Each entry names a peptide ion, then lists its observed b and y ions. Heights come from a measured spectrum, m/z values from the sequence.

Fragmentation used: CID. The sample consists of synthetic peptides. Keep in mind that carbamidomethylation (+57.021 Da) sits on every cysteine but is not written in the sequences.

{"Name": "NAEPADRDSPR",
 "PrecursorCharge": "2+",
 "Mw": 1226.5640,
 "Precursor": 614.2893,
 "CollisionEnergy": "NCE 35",
 "msms": [[175.119, 17, "y1"], [186.087, 36, "b2"], [272.172, 32, "y2"], [315.130, 57, "b3"], [315.670, 354, "y5++"], [359.204, 736, "y3"], [373.183, 44, "y6++"], [412.183, 62, "b4"], [435.191, 17, "b8++"], [457.228, 937, "y8++"], [474.231, 100, "y4"], [483.220, 102, "b5"], [521.749, 253, "y9++"], [527.233, 23, "b10++"], [557.268, 81, "y10++"], [630.332, 273, "y5"], [754.348, 92, "b7"], [869.375, 999, "b8"], [913.449, 66, "y8"], [956.407, 102, "b9"], [1053.460, 49, "b10"]]}

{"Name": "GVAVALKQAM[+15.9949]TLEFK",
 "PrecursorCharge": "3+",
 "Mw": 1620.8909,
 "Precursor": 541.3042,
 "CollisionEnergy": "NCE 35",
 "msms": [[157.097, 19, "b2"], [212.116, 1, "y3++"], [228.134, 128, "b3"], [268.658, 1, "y4++"], [294.181, 52, "y2"], [319.181, 4, "y5++"], [320.213, 5, "b7++"], [327.203, 148, "b4"], [384.242, 17, "b8++"], [392.699, 16, "y6++"], [398.240, 116, "b5"], [419.761, 29, "b9++"], [423.224, 25, "y3"], [428.218, 21, "y7++"], [492.247, 35, "y8++"], [493.279, 69, "b10++"], [511.324, 73, "b6"], [536.308, 30, "y4"], [556.294, 119, "y9++"], [600.344, 12, "b12++"], [612.836, 410, "y10++"], [637.356, 52, "y5"], [639.419, 125, "b7"], [648.355, 567, "y11++"], [664.866, 30, "b13++"], [697.889, 449, "y12++"], [733.408, 999, "y13++"], [738.400, 15, "b14++"], [767.477, 14, "b8"], [784.391, 26, "y6"], [838.515, 14, "b9"], [855.428, 22, "y7"], [983.487, 37, "y8"], [985.550, 4, "b10"], [1086.598, 1, "b11"]]}

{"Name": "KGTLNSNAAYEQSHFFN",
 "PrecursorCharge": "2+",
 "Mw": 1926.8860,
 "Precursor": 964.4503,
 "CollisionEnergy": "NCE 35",
 "msms": [[280.129, 5, "y2"], [287.171, 7, "b3"], [400.255, 16, "b4"], [427.198, 29, "y3"], [429.227, 4, "b9++"], [510.759, 18, "b10++"], [514.298, 20, "b5"], [536.230, 9, "y8++"], [564.257, 77, "y4"], [575.280, 14, "b11++"], [601.330, 32, "b6"], [607.267, 17, "y10++"], [639.310, 13, "b12++"], [651.289, 91, "y5"], [664.289, 16, "y11++"], [682.826, 31, "b13++"], [707.805, 20, "y12++"], [715.373, 45, "b7"], [751.355, 368, "b14++"], [764.826, 29, "y13++"], [779.347, 98, "y6"], [786.410, 103, "b8"], [821.368, 31, "y14++"], [824.889, 999, "b15++"], [857.448, 168, "b9"], [871.892, 31, "y15++"], [898.424, 706, "b16++"], [900.403, 132, "y16++"], [908.390, 155, "y7"], [1020.511, 145, "b10"], [1071.453, 149, "y8"], [1142.490, 86, "y9"], [1149.553, 179, "b11"], [1213.527, 59, "y10"], [1277.612, 172, "b12"], [1327.570, 23, "y11"], [1364.644, 198, "b13"], [1414.602, 47, "y12"], [1501.703, 81, "b14"], [1528.645, 37, "y13"], [1641.729, 17, "y14"], [1648.771, 5, "b15"], [1742.777, 5, "y15"], [1795.840, 2, "b16"], [1799.798, 13, "y16"]]}

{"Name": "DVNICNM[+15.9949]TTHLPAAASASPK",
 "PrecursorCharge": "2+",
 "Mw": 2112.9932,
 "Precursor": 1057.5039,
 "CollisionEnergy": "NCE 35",
 "msms": [[329.146, 47, "b3"], [331.198, 35, "y3"], [402.235, 16, "y4"], [442.230, 41, "b4"], [489.267, 85, "y5"], [525.291, 9, "y11++"], [560.304, 67, "y6"], [602.260, 17, "b5"], [626.338, 7, "y13++"], [631.341, 72, "y7"], [658.292, 8, "b11++"], [699.856, 25, "y14++"], [702.378, 30, "y8"], [716.303, 27, "b6"], [742.337, 11, "b13++"], [756.877, 65, "y15++"], [777.856, 23, "b14++"], [799.431, 999, "y9"], [813.374, 22, "b15++"], [836.893, 83, "y16++"], [863.339, 33, "b7"], [892.409, 20, "b17++"], [893.435, 113, "y17++"], [912.515, 316, "y10"], [935.925, 39, "b18++"], [964.386, 19, "b8"], [984.451, 29, "b19++"], [999.990, 215, "y19++"], [1049.574, 311, "y11"], [1065.434, 8, "b9"], [1150.621, 103, "y12"], [1202.493, 168, "b10"], [1251.669, 282, "y13"], [1315.577, 459, "b11"], [1398.705, 52, "y14"], [1412.630, 11, "b12"], [1483.667, 33, "b13"], [1512.748, 52, "y15"], [1554.704, 51, "b14"], [1625.741, 63, "b15"], [1672.778, 59, "y16"], [1712.773, 20, "b16"], [1783.810, 33, "b17"], [1785.862, 26, "y17"], [1870.842, 62, "b18"], [1967.895, 4, "b19"]]}

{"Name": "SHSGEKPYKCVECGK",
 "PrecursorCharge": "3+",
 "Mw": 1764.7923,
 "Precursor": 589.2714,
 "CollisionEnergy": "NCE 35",
 "msms": [[182.586, 1, "y3++"], [185.079, 1, "b4++"], [204.134, 6, "y2"], [225.098, 170, "b2"], [247.107, 3, "y4++"], [312.130, 26, "b3"], [362.175, 3, "b7++"], [364.165, 53, "y3"], [369.152, 2, "b4"], [376.657, 11, "y6++"], [440.704, 15, "y7++"], [443.706, 6, "b8++"], [493.208, 27, "y4"], [498.194, 34, "b5"], [507.754, 48, "b9++"], [522.236, 7, "y8++"], [570.762, 145, "y9++"], [592.276, 4, "y5"], [626.289, 20, "b6"], [634.810, 122, "y10++"], [637.303, 10, "b11++"], [699.331, 13, "y11++"], [701.825, 54, "b12++"], [723.342, 8, "b7"], [727.842, 481, "y12++"], [752.307, 88, "y6"], [771.358, 999, "y13++"], [781.840, 17, "b13++"], [810.351, 32, "b14++"], [839.887, 2, "y14++"], [880.402, 11, "y7"], [886.405, 11, "b8"], [1014.500, 6, "b9"], [1043.465, 6, "y8"], [1140.518, 31, "y9"], [1268.613, 1, "y10"], [1273.599, 1, "b11"], [1397.655, 1, "y11"]]}

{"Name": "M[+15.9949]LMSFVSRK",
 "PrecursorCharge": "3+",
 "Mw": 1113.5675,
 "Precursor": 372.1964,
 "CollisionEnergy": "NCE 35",
 "msms": [[147.113, 151, "y1"], [152.111, 6, "y2++"], [195.627, 33, "y3++"], [245.161, 131, "y4++"], [261.127, 123, "b2"], [303.214, 16, "y2"], [318.695, 41, "y5++"], [362.211, 390, "y6++"], [390.246, 270, "y3"], [392.167, 38, "b3"], [427.731, 999, "y7++"], [479.199, 32, "b4"], [484.273, 517, "y8++"], [484.738, 517, "b8++"], [626.268, 140, "b5"], [636.383, 7, "y5"], [723.415, 14, "y6"], [725.336, 5, "b6"], [854.455, 1, "y7"]]}

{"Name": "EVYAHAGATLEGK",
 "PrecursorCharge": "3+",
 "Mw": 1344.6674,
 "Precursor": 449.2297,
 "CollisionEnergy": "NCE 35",
 "msms": [[147.113, 2, "y1"], [204.134, 59, "y2"], [223.634, 23, "y4++"], [229.118, 14, "b2"], [274.158, 133, "y5++"], [300.642, 8, "b5++"], [309.676, 26, "y6++"], [333.177, 67, "y3"], [336.161, 7, "b6++"], [338.187, 3, "y7++"], [373.706, 726, "y8++"], [392.182, 17, "b3"], [400.190, 3, "b8++"], [442.235, 358, "y9++"], [446.261, 2, "y4"], [477.754, 795, "y10++"], [547.309, 135, "y5"], [559.285, 999, "y11++"], [571.777, 14, "b11++"], [600.278, 10, "b5"], [600.288, 10, "b12++"], [618.346, 29, "y6"], [671.315, 2, "b6"], [675.367, 19, "y7"], [728.336, 1, "b7"], [746.404, 8, "y8"], [799.373, 9, "b8"], [883.463, 9, "y9"]]}

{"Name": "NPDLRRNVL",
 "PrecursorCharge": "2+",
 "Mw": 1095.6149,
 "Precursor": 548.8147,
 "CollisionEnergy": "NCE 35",
 "msms": [[212.103, 12, "b2"], [231.170, 6, "y2"], [251.161, 1, "y4++"], [327.130, 11, "b3"], [329.211, 153, "y5++"], [345.213, 3, "y3"], [376.712, 59, "b6++"], [385.753, 999, "y6++"], [433.733, 113, "b7++"], [440.214, 11, "b4"], [443.267, 385, "y7++"], [483.267, 144, "b8++"], [501.314, 41, "y4"], [596.315, 19, "b5"], [657.415, 10, "y5"], [752.416, 6, "b6"], [770.500, 15, "y6"], [866.459, 1, "b7"], [885.526, 9, "y7"], [965.528, 5, "b8"], [982.579, 1, "y8"]]}

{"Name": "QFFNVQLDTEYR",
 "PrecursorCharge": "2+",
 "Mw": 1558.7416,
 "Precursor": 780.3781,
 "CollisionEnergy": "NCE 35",
 "msms": [[276.134, 46, "b2"], [338.182, 137, "y2"], [398.695, 6, "y6++"], [423.203, 64, "b3"], [467.225, 89, "y3"], [512.259, 15, "y8++"], [537.246, 37, "b4"], [568.273, 271, "y4"], [569.280, 91, "y9++"], [636.314, 104, "b5"], [642.815, 56, "y10++"], [683.299, 521, "y5"], [716.349, 93, "y11++"], [764.373, 94, "b6"], [796.384, 512, "y6"], [877.457, 53, "b7"], [924.442, 999, "y7"], [992.484, 68, "b8"], [1023.511, 211, "y8"], [1093.531, 23, "b9"], [1137.553, 166, "y9"], [1222.574, 39, "b10"], [1284.622, 199, "y10"], [1385.637, 28, "b11"], [1431.690, 6, "y11"]]}

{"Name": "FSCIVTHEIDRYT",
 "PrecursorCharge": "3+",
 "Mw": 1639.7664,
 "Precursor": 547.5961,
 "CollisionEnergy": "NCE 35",
 "msms": [[220.119, 1, "y3++"], [235.108, 127, "b2"], [277.632, 1, "y4++"], [283.129, 5, "y2"], [334.174, 2, "y5++"], [395.138, 44, "b3"], [423.202, 22, "b7++"], [439.230, 42, "y3"], [467.225, 98, "y7++"], [487.724, 50, "b8++"], [508.222, 72, "b4"], [517.749, 181, "y8++"], [554.257, 72, "y4"], [567.283, 218, "y9++"], [601.779, 8, "b10++"], [607.291, 19, "b5"], [623.825, 295, "y10++"], [667.341, 74, "y5"], [679.830, 8, "b11++"], [703.840, 999, "y11++"], [708.339, 7, "b6"], [747.356, 816, "y12++"], [761.361, 45, "b12++"], [796.384, 74, "y6"], [845.397, 4, "b7"], [933.442, 16, "y7"], [974.440, 9, "b8"], [1034.490, 16, "y8"], [1087.524, 1, "b9"], [1133.559, 6, "y9"], [1202.551, 1, "b10"], [1246.643, 1, "y10"]]}

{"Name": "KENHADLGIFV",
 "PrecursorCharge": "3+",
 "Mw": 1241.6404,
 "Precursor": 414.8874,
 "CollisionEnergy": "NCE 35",
 "msms": [[118.086, 6, "y1"], [255.127, 1, "b4++"], [258.145, 1, "b2"], [265.155, 58, "y2"], [348.159, 2, "b6++"], [372.188, 4, "b3"], [378.239, 2, "y3"], [433.212, 3, "b8++"], [435.260, 1, "y4"], [436.237, 1, "y8++"], [489.754, 319, "b9++"], [493.259, 1, "y9++"], [509.247, 1, "b4"], [548.344, 1, "y5"], [557.780, 3, "y10++"], [563.288, 999, "b10++"], [580.284, 1, "b5"], [663.371, 1, "y6"], [695.311, 1, "b6"], [734.408, 1, "y7"], [808.395, 1, "b7"], [865.416, 1, "b8"], [871.467, 1, "y8"], [978.500, 2, "b9"]]}

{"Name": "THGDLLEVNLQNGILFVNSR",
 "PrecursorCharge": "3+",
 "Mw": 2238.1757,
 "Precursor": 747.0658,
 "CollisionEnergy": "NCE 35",
 "msms": [[239.114, 5, "b2"], [262.151, 28, "y2"], [296.135, 7, "b3"], [319.169, 22, "b6++"], [368.211, 16, "y6++"], [376.194, 190, "y3"], [383.690, 22, "b7++"], [411.162, 26, "b4"], [433.224, 15, "b8++"], [453.264, 41, "y8++"], [475.262, 226, "y4"], [490.246, 43, "b9++"], [510.285, 87, "y9++"], [524.246, 64, "b5"], [546.788, 204, "b10++"], [574.315, 218, "y10++"], [622.331, 605, "y5"], [630.857, 55, "y11++"], [637.330, 136, "b6"], [667.839, 186, "b12++"], [687.878, 249, "y12++"], [696.349, 230, "b13++"], [735.415, 999, "y6"], [737.412, 799, "y13++"], [752.891, 27, "b14++"], [766.373, 111, "b7"], [801.934, 92, "y14++"], [809.433, 363, "b15++"], [848.499, 86, "y7"], [858.476, 48, "y15++"], [865.441, 96, "b8"], [882.968, 235, "b16++"], [905.520, 174, "y8"], [915.018, 31, "y16++"], [932.502, 337, "b17++"], [972.531, 51, "y17++"], [979.484, 121, "b9"], [1019.563, 195, "y9"], [1033.039, 75, "b19++"], [1092.568, 82, "b10"], [1147.622, 88, "y10"], [1220.627, 64, "b11"], [1260.706, 3, "y11"], [1334.670, 10, "b12"], [1374.749, 6, "y12"], [1391.691, 29, "b13"], [1504.775, 9, "b14"]]}

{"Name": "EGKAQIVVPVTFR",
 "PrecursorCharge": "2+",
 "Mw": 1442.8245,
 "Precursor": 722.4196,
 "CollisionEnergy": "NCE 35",
 "msms": [[314.177, 9, "b6++"], [315.166, 39, "b3"], [322.187, 21, "y2"], [386.203, 98, "b4"], [409.250, 14, "y7++"], [413.245, 11, "b8++"], [423.235, 64, "y3"], [511.306, 19, "b10++"], [514.262, 81, "b5"], [522.303, 32, "y4"], [565.340, 11, "y10++"], [619.356, 989, "y5"], [627.346, 253, "b6"], [629.388, 270, "y11++"], [635.364, 14, "b12++"], [657.898, 251, "y12++"], [718.425, 86, "y6"], [726.414, 1, "b7"], [817.493, 999, "y7"], [825.483, 299, "b8"], [922.536, 7, "b9"], [930.577, 512, "y8"], [1021.604, 33, "b10"], [1058.636, 380, "y9"], [1122.652, 22, "b11"], [1129.673, 416, "y10"], [1269.720, 17, "b12"], [1314.789, 4, "y12"]]}